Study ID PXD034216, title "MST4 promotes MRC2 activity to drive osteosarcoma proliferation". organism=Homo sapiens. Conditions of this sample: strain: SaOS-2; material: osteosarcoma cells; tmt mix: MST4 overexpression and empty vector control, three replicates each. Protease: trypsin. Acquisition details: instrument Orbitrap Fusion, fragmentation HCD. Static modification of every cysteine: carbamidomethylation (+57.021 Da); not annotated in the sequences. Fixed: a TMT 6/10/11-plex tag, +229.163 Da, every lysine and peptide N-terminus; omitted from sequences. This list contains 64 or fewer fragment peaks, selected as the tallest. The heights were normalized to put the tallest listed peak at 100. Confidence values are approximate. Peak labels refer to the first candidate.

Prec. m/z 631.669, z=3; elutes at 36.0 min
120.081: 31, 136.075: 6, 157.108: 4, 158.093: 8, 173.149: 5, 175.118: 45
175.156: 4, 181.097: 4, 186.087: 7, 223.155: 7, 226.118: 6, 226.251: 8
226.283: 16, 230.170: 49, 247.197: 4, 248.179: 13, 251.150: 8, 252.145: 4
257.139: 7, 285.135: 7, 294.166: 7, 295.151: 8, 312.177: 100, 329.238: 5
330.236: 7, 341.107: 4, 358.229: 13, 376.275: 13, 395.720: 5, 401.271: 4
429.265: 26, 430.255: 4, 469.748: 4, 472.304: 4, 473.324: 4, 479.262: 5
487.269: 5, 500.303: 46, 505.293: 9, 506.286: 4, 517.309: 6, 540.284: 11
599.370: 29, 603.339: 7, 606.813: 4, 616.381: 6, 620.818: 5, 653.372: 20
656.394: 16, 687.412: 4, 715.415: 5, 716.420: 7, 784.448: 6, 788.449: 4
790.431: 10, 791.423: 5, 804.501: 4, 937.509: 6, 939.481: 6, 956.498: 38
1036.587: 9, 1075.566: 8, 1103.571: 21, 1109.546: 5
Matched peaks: 175.118 y(1), 312.177 y(2), 540.284 y(4), 653.372 y(5), 790.431 y(6), 395.720 y(6)++, 937.509 y(7), 1109.546 y(9), 358.229 b(1), 429.265 b(2), 500.303 b(3), 599.370 b(4), 656.394 b(5), 784.448 b(6), 956.498 b(8), 1103.571 b(9), 620.818 b(10)++, 157.108 y(1)-H2O, 158.093 y(1)-NH3, 294.166 y(2)-H2O, 295.151 y(2)-NH3, 939.481 b(8)-NH3, 330.236 a(1), 401.271 a(2), 472.304 a(3), 1075.566 a(9), 186.087 GQ internal, 223.155 HL-CO internal, 251.150 HL internal, 257.139 FH-CO internal, 285.135 FH internal, 479.262 HLLD internal, 120.081 imm F, 230.170 cleaved tag
ID: QAAVGQGDFHLLDHR
Estimated probability: 99%
Modified residues: only the fixed ones
Elemental formula: C80[13C]4H130N25[15N]O24
Calculated mass: 1891.9856 Da
Explained intensity: 76%
Cleavages seen: 12 of 14
Protein: Protein SCO2 homolog, mitochondrial (SCO2, O43819)
Location: 96-110
Protein's organism: Homo sapiens
Order not fixed by the main ion series: G7-D8, L12-D13